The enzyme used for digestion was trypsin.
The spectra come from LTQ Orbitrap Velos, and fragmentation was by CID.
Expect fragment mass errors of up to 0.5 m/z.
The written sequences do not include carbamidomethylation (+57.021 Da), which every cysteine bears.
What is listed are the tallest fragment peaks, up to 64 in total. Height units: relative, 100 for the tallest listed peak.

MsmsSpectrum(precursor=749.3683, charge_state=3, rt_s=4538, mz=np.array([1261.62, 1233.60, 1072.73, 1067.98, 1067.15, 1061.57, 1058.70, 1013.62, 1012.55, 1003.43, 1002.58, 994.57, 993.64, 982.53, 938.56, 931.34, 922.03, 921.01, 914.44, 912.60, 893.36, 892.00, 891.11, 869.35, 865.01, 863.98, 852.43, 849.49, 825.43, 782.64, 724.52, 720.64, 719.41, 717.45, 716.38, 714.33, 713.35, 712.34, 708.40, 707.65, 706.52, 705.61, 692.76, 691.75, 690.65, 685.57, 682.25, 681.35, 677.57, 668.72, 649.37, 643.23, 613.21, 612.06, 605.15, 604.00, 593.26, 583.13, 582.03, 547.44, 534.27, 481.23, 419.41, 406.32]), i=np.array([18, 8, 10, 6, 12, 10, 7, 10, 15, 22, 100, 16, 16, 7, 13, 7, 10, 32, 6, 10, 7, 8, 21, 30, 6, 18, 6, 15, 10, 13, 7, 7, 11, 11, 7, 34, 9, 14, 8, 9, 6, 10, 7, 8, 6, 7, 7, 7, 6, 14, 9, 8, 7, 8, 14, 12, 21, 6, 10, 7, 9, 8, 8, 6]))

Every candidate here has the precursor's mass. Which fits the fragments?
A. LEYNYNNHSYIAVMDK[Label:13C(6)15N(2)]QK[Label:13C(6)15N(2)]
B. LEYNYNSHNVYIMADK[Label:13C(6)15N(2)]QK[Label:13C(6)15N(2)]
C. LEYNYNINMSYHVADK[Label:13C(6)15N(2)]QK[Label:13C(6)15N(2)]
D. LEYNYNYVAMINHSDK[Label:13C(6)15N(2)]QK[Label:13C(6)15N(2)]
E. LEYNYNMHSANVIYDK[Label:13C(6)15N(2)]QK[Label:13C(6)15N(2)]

Selected: B, LEYNYNSHNVYIMADK[Label:13C(6)15N(2)]QK[Label:13C(6)15N(2)].

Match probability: 0.99
Matched peaks: y16++ 1002.58 | y15++ 921.01 | y14++ 863.98 | y7 849.49 | y8 1012.55 | y5 or y10-NH3++ 605.15 | y16+++ 668.72 | y13++ 782.64 | y17++ 1067.15 | y6-NH3 719.41 | y8 iso1 1013.62 | y4 534.27 | y3 419.41 | b16++ 982.53 | y9-H2O++ 547.44 | y12-H2O++ 716.38 | b3 406.32 | b15++ 914.44